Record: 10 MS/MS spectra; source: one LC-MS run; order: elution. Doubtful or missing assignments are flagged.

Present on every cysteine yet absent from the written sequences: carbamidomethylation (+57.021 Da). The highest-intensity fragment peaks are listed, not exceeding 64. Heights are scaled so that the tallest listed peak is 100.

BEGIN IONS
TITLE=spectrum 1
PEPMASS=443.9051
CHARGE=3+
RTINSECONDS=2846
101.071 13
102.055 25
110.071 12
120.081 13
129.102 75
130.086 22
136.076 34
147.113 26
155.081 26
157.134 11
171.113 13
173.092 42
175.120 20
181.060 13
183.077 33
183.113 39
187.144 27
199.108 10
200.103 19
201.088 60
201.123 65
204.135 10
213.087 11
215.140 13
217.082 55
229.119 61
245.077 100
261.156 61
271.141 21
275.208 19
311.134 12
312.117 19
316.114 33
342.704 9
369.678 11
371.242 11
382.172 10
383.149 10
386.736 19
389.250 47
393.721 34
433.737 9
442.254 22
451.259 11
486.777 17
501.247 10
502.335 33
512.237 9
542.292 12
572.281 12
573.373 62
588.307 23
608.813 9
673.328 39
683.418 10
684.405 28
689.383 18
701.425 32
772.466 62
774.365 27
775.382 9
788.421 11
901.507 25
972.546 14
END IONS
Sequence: LDEAEAQALKGGK [0.99]
Chemical formula: C56H96N16O21
Error: -0.1 ppm
Explained intensity: 50%
Bond coverage: 12 of 12
Interpreted peaks: 147.113 = y1+, 204.135 = y2+, 261.156 = y3+, 389.250 = y4+, 502.335 = y5+, 573.373 = y6+, 701.425 = y7+, 772.466 = y8+, 386.736 = y8++, 901.507 = y9+, 451.259 = y9++, 972.546 = y10+, 486.777 = y10++, 608.813 = y12++, 229.119 = b2+, 129.102 = y1-H2O+, 130.086 = y1-NH3+, 371.242 = y4-H2O+, 684.405 = y7-NH3+, 342.704 = y7-NH3++, 442.254 = y9-H2O++, 542.292 = y11-H2O++, 201.123 = a2+, 271.141 = int AQA, 316.114 = int DEA, 101.071 = immonium Q, 102.055 = immonium E

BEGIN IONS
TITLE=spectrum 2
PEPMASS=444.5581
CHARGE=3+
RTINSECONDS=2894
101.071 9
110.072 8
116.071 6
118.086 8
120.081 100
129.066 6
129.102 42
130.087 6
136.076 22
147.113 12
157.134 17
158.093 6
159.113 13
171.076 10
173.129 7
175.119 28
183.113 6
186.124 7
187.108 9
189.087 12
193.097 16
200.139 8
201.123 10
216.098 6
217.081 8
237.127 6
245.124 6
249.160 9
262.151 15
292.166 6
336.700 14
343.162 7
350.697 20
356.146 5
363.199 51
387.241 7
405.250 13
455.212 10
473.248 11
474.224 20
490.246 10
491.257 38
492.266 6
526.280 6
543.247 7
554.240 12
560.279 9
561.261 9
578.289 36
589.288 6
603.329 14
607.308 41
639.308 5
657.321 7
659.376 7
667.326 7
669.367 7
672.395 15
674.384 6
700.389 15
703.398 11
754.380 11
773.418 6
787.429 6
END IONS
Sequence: KYISDFSQTSR [0.99]
Chemical formula: C58H90N16O20
Error: +0.6 ppm
Explained intensity: 54%
Bond coverage: 8 of 10
Interpreted peaks: 175.119 = y1+, 262.151 = y2+, 363.199 = y3+, 491.257 = y4+, 578.289 = y5+, 292.166 = b2+, 405.250 = b3+, 607.308 = b5+, 754.380 = b6+, 158.093 = y1-NH3+, 245.124 = y2-NH3+, 473.248 = y4-H2O+, 237.127 = y4-H2O++, 560.279 = y5-H2O+, 561.261 = y5-NH3+, 387.241 = b3-H2O+, 171.076 = int TS-H2O, 173.129 = int IS-CO, 183.113 = int IS-H2O, 189.087 = int TS, 201.123 = int IS, 216.098 = int SQ, 101.071 = immonium Q, 120.081 = immonium F, 136.076 = immonium Y

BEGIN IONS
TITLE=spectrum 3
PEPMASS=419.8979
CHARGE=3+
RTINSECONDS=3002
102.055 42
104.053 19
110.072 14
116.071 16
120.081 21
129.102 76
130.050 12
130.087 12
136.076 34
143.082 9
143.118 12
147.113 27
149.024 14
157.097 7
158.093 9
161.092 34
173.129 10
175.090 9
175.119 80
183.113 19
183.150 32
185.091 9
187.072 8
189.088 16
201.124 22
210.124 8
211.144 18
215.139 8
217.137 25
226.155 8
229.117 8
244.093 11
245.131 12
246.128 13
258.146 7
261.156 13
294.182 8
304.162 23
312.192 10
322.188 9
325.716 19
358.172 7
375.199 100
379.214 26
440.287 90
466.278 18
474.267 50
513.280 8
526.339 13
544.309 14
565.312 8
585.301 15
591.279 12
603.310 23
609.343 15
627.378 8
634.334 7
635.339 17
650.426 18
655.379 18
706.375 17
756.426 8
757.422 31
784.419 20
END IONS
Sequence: KLGLGGEEVAER [0.99]
Chemical formula: C53H92N16O19
Error: -0.5 ppm
Explained intensity: 33%
Bond coverage: 6 of 11
From protein: Uncharacterized protein (DPMN_133483, A0A9D4G087)
Interpreted peaks: 175.119 = y1+, 304.162 = y2+, 375.199 = y3+, 474.267 = y4+, 603.310 = y5+, 526.339 = b6+, 655.379 = b7+, 784.419 = b8+, 158.093 = y1-NH3+, 358.172 = y3-NH3+, 585.301 = y5-H2O+, 226.155 = b5-H2O++, 756.426 = a8+, 244.093 = int GGE, 102.055 = immonium E

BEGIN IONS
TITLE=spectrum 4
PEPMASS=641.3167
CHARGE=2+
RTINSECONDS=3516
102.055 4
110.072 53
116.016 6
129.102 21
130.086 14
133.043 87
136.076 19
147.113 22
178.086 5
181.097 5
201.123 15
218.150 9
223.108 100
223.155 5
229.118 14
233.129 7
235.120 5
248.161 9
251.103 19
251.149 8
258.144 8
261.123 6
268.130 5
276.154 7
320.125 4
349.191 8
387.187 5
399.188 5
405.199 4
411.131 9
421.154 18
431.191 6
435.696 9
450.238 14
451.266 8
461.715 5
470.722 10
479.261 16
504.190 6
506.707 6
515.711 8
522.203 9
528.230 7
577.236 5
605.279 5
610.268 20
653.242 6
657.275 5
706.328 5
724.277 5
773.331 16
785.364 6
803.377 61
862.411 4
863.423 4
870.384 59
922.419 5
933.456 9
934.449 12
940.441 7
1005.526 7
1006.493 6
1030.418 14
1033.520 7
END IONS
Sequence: DLLHPTAEEEK [0.99]
Chemical formula: C55H88N14O21
Error: -4.7 ppm
Explained intensity: 36%
Bond coverage: 8 of 10
From protein: 40S ribosomal protein S27 (DPMN_033267, A0A9D4M6P5)
Interpreted peaks: 147.113 = y1+, 276.154 = y2+, 405.199 = y3+, 605.279 = y5+, 706.328 = y6+, 803.377 = y7+, 940.441 = y8+, 470.722 = y8++, 229.118 = b2+, 479.261 = b4+, 1006.493 = b9+, 129.102 = y1-H2O+, 130.086 = y1-NH3+, 258.144 = y2-H2O+, 387.187 = y3-H2O+, 785.364 = y7-H2O+, 922.419 = y8-H2O+, 461.715 = y8-H2O++, 201.123 = a2+, 451.266 = a4+, 399.188 = int PTAE, 528.230 = int PTAEE, 657.275 = int PTAEEE, 102.055 = immonium E, 110.072 = immonium H
Further peaks fit a co-eluting peptide: SYCPYCTMAK (2+), giving 218.150 = y2+, 251.103 = b2+, 349.191 = y3+, 411.131 = b3+, 450.238 = y4+, 610.268 = y5+, 773.331 = y6+, 870.384 = y7+, 1030.418 = y8+

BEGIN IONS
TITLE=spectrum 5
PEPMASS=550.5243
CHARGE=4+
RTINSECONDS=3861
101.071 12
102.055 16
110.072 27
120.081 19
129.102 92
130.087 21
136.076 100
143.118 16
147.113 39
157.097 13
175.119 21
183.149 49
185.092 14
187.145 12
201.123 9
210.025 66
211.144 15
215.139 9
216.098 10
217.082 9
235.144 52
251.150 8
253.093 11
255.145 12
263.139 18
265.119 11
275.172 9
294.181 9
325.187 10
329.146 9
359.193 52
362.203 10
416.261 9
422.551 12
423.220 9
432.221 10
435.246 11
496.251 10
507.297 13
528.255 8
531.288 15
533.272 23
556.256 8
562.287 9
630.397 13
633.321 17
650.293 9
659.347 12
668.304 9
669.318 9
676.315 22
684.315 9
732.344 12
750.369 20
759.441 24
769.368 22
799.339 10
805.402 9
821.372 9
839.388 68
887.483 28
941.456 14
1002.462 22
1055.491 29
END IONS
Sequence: IKEYESPSPINTACLHPDK [0.90]
Chemical formula: C96H151N25O32S
Error: +0.1 ppm
Explained intensity: 38%
Bond coverage: 8 of 18
Interpreted peaks: 147.113 = y1+, 359.193 = y3+, 496.251 = y4+, 769.368 = y6+, 941.456 = y8+, 1055.491 = y9+, 528.255 = y9++, 633.321 = y11++, 422.551 = y11+++, 750.369 = b6+, 129.102 = y1-H2O+, 130.087 = y1-NH3+, 325.187 = int PIN, 102.055 = immonium E, 110.072 = immonium H, 136.076 = immonium Y

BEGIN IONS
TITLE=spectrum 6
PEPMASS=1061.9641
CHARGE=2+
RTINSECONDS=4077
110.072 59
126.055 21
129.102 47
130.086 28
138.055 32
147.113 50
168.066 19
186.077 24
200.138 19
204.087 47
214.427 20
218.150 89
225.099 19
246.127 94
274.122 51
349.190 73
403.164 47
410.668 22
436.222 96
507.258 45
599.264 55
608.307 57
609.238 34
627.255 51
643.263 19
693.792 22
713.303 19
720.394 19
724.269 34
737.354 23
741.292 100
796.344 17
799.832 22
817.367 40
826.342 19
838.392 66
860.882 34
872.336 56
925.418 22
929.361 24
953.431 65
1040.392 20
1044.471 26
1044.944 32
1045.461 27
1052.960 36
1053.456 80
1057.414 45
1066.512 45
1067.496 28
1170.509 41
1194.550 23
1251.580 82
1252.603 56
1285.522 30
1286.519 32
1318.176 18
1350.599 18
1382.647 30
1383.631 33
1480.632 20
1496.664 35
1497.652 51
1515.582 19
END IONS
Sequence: CLESHNMGQLDTETASMAK [0.99]
Chemical formula: C84H139N25O33S3
Error: +0.3 ppm
Explained intensity: 78%
Bond coverage: 17 of 18
From protein: Long-chain specific acyl-CoA dehydrogenase, mitochondrial (DPMN_077922, A0A9D3YPJ5)
Interpreted peaks: 147.113 = y1+, 218.150 = y2+, 349.190 = y3+, 436.222 = y4+, 507.258 = y5+, 608.307 = y6+, 737.354 = y7+, 838.392 = y8+, 953.431 = y9+, 1066.512 = y10+, 1194.550 = y11+, 1251.580 = y12+, 1382.647 = y13+, 1496.664 = y14+, 817.367 = y15++, 860.882 = y16++, 925.418 = y17++, 274.122 = b2+, 403.164 = b3+, 627.255 = b5+, 741.292 = b6+, 872.336 = b7+, 929.361 = b8+, 1057.414 = b9+, 1170.509 = b10+, 1285.522 = b11+, 643.263 = b11++, 693.792 = b12++, 129.102 = y1-H2O+, 130.086 = y1-NH3+, 200.138 = y2-H2O+, 609.238 = b5-H2O+, 724.269 = b6-NH3+, 1040.392 = b9-NH3+, 799.832 = b14-H2O++, 246.127 = a2+, 599.264 = a5+, 713.303 = a6+, 1052.960 = precursor-H2O++, 1053.456 = precursor-NH3++, 225.099 = int SH, 110.072 = immonium H, 1286.519 = b11+ isotope

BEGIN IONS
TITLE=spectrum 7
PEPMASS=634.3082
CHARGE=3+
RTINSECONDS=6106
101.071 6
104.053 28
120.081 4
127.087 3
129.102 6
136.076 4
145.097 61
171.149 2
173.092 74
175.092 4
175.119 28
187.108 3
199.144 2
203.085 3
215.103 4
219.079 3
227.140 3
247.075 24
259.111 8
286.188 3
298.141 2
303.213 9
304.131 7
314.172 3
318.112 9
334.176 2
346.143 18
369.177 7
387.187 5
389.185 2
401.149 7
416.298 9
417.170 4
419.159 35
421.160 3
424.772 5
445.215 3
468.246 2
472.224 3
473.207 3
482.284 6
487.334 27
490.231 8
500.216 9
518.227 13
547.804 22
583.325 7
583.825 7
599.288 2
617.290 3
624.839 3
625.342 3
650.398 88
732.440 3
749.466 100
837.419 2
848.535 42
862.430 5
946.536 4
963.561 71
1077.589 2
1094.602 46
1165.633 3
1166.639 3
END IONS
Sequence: KGDSFVLDMATSTCALGK [0.60]
Interpreted peaks: 837.419 = y8+, 862.430 = b8+, 129.102 = y1-H2O+, 187.108 = y2-NH3+, 518.227 = b5-NH3+, 617.290 = b6-NH3+, 104.053 = immonium M, 120.081 = immonium F

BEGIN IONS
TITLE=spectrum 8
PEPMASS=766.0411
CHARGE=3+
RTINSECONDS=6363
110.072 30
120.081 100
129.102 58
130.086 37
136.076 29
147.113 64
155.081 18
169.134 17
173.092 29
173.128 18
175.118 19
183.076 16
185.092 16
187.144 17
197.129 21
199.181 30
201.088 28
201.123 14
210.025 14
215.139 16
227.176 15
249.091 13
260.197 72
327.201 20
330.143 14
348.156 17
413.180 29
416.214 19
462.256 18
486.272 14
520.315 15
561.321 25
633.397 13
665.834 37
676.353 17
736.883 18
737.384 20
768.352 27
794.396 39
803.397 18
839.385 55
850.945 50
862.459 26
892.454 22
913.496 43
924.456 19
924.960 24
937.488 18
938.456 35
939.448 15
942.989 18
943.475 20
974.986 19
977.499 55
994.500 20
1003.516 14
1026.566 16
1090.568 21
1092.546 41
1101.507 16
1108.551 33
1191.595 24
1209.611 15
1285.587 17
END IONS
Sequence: EAFTM[Oxidation]IDQNRDGLIDVSDLK [0.99]
Chemical formula: C97H158N26O36S
Error: -1.7 ppm
Explained intensity: 42%
Bond coverage: 11 of 19
From protein: EF-hand domain-containing protein (DPMN_165313, A0A9D4EWM5)
Interpreted peaks: 147.113 = y1+, 260.197 = y2+, 462.256 = y4+, 561.321 = y5+, 676.353 = y6+, 736.883 = y13++, 794.396 = y14++, 850.945 = y15++, 924.456 = y16++, 974.986 = y17++, 201.088 = b2+, 348.156 = b3+, 129.102 = y1-H2O+, 130.086 = y1-NH3+, 942.989 = y17-CH4SO++, 183.076 = b2-H2O+, 330.143 = b3-H2O+, 173.092 = a2+, 120.081 = immonium F, 737.384 = y13++ isotope, 924.960 = y16++ isotope

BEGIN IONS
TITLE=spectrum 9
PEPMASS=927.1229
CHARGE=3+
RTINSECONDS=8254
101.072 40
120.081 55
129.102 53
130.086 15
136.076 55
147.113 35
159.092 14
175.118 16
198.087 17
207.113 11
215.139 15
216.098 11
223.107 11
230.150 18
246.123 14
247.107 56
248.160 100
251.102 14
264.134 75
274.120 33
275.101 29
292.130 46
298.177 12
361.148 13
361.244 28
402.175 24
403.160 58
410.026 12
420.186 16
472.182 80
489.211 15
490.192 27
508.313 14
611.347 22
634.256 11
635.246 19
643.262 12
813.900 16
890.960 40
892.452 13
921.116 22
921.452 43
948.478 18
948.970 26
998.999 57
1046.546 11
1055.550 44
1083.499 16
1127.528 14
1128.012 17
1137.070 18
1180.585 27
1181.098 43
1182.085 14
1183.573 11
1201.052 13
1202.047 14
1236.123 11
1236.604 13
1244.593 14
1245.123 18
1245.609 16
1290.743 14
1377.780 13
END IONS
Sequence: QYQSYLTDGCWSPVRPSVFFITK [0.99]
Chemical formula: C129H187N31O36S
Error: -0.3 ppm
Explained intensity: 71%
Bond coverage: 13 of 22
From protein: Dynein intermediate chain 3, ciliary (DPMN_181571, A0A9D4DEQ3)
Interpreted peaks: 147.113 = y1+, 248.160 = y2+, 361.244 = y3+, 508.313 = y4+, 1290.743 = y11+, 1377.780 = y12+, 890.960 = y15++, 948.478 = y16++, 998.999 = y17++, 1055.550 = y18++, 1137.070 = y19++, 1180.585 = y20++, 292.130 = b2+, 420.186 = b3+, 129.102 = y1-H2O+, 130.086 = y1-NH3+, 230.150 = y2-H2O+, 1046.546 = y18-H2O++, 1236.123 = y21-NH3++, 274.120 = b2-H2O+, 275.101 = b2-NH3+, 402.175 = b3-H2O+, 403.160 = b3-NH3+, 489.211 = b4-H2O+, 490.192 = b4-NH3+, 1127.528 = b19-H2O++, 1128.012 = b19-NH3++, 1201.052 = b20-H2O++, 101.072 = a1+, 264.134 = a2+, 921.116 = precursor-H2O+++, 921.452 = precursor-NH3+++, 198.087 = int QS-H2O, 215.139 = int LT, 216.098 = int QS, 223.107 = int SY-CO, 251.102 = int SY, 120.081 = immonium F, 136.076 = immonium Y, 159.092 = immonium W

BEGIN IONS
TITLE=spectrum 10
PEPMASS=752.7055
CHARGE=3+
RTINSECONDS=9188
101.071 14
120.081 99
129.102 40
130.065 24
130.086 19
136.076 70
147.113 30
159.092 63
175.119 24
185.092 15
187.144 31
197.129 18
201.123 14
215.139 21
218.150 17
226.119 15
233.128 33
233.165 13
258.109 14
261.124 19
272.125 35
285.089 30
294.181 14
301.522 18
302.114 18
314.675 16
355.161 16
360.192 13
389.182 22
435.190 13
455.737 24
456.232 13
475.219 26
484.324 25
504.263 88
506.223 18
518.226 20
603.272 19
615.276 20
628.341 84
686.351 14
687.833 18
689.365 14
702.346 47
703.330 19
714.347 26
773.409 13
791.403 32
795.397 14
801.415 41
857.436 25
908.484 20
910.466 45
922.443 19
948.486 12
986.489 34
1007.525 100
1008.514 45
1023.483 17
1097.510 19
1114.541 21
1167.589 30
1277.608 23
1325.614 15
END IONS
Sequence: VPVYDQVFWDPPEQYVFK [0.90]
Chemical formula: C111H150N22O29
Error: +0.3 ppm
Explained intensity: 49%
Bond coverage: 8 of 17
Interpreted peaks: 147.113 = y1+, 294.181 = y2+, 910.466 = y7+, 455.737 = y7++, 1007.525 = y8+, 504.263 = y8++, 197.129 = b2+, 702.346 = b6+, 801.415 = b7+, 948.486 = b8+, 129.102 = y1-H2O+, 130.086 = y1-NH3+, 795.397 = y6-H2O+, 355.161 = int PEQ, 360.192 = int PVY, 475.219 = int PVYD, 506.223 = int VYDQ, 518.226 = int PEQY, 615.276 = int PPEQY, 714.347 = int PPEQYV, 101.071 = immonium Q, 120.081 = immonium F, 136.076 = immonium Y, 159.092 = immonium W

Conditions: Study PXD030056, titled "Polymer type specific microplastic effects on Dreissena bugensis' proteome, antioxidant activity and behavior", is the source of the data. Taxon: Dreissena rostriformis bugensis. Experimental condition: material: digestive gland. Enzyme used for proteolysis: trypsin. For these measurements the instrument was Q Exactive HF-X.